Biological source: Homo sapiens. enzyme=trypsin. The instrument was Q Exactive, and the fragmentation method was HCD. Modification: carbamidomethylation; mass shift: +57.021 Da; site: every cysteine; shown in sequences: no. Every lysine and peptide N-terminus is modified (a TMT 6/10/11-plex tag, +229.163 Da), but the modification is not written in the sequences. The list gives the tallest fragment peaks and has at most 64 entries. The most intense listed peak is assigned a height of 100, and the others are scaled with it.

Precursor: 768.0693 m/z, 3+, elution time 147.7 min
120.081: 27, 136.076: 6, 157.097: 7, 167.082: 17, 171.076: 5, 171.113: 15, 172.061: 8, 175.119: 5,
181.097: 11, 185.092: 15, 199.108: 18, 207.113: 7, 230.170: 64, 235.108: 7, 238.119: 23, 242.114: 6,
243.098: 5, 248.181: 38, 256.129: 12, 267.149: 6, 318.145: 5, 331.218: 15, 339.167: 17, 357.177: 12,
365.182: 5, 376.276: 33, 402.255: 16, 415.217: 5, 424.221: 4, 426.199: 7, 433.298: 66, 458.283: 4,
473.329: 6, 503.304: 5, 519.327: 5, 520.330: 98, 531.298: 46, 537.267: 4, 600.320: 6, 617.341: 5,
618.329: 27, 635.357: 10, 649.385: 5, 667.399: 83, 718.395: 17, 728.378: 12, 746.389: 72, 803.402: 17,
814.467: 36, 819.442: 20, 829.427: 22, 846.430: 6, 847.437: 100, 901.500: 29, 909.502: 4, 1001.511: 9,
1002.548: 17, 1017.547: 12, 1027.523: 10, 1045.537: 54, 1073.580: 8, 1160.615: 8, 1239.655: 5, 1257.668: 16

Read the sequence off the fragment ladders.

With a charge of 3+, the precursor at m/z 768.0693 amounts to 2301.186 Da as a neutral molecule.

y series (read from the C-terminus; start 19.018, water plus a proton):
y1 376.276: +357.258 = K(+229.16)
y2 433.298: +57.022 = G
y3 520.330: +87.032 = S
y4 667.399: +147.069 = F
y5 814.467: +147.068 = F
y6 901.500: +87.033 = S
y7 1002.548: +101.048 = T
y8 1073.580: +71.032 = A
y9 1160.615: +87.035 = S
y10 1257.668: +97.053 = P
Mass difference, last y ion to MH+: 1044.53 = an open gap

Stepping through the b ions from the N-terminus, beginning from a proton (1.007):
b1 331.218: +330.211 = T with the terminal +229.16
b2 402.255: +71.037 = A
b3 531.298: +129.043 = E
b4 618.329: +87.031 = S
b5 746.389: +128.060 = Q
b6 847.437: +101.048 = T
b8 1045.537: +198.100 = perhaps P + T (order unknown)

These singly charged ions give only part of the sequence: TAESQT[198.100]PSATSFFSGK.

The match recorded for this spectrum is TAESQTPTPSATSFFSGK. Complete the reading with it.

PT weighs 198.100, for the gap of 198.100.
Peptide mass: 2301.189 Da (calculated).

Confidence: 0.99
Annotated peaks: {"847.44": "b6", "520.33": "y3", "667.40": "y4", "746.39": "b5", "433.30": "y2", "230.17": "whole tag", "1045.54": "b8", "531.30": "b3", "814.47": "y5", "376.28": "y1", "901.50": "y6", "120.08": "imm F", "618.33": "b4", "238.12": "internal PSA-H2O", "829.43": "b6-H2O", "819.44": "a6", "199.11": "internal TP", "1002.55": "y7", "718.40": "a5", "167.08": "internal PS-H2O", "1257.67": "y10", "402.26": "b2", "331.22": "b1", "171.11": "internal TP-CO", "185.09": "internal PS", "1017.55": "a8", "256.13": "internal PSA", "357.18": "internal TPSA", "181.10": "internal TP-H2O", "1027.52": "b8-H2O", "1160.62": "y9", "1073.58": "y8", "157.10": "internal PS-CO", "235.11": "internal SF", "207.11": "internal SF-CO", "600.32": "b4-H2O", "503.30": "a3", "649.39": "y4-H2O", "1239.66": "y10-H2O"}